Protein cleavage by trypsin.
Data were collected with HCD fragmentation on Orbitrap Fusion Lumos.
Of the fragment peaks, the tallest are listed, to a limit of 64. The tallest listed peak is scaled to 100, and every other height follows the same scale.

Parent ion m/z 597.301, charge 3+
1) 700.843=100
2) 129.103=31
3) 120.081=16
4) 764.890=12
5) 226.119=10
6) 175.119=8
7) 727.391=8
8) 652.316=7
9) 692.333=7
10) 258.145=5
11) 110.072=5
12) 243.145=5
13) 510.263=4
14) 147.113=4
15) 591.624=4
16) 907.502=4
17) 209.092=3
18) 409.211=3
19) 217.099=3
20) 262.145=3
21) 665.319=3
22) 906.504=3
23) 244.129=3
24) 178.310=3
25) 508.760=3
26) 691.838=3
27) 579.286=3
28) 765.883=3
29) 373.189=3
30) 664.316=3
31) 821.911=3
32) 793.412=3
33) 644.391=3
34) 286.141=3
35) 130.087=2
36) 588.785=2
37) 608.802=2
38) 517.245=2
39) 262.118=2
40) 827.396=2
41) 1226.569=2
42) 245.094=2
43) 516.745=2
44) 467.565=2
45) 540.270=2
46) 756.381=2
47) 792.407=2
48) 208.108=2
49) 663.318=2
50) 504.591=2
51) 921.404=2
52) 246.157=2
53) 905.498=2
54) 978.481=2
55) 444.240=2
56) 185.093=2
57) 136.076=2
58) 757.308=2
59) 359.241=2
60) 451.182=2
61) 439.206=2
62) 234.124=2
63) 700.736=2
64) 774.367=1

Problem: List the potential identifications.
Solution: FNKPSAEEQDREALR (99%)

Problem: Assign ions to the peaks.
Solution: y1 175.119, y3 359.241, y5 644.391, y7++ 444.240, y8++ 508.760, y10++ 608.802, y11++ 652.316, y12++ 700.843, y12+++ 467.565, y13++ 764.890, y13+++ 510.263, y14++ 821.911, b2 262.118, y12-H2O++ 691.838, y12-NH3++ 692.333, b2-NH3 245.094, b3-NH3 373.189, a2 234.124, precursor-NH3+++ 591.624, PS internal 185.093, NK internal 243.145, immonium F 120.081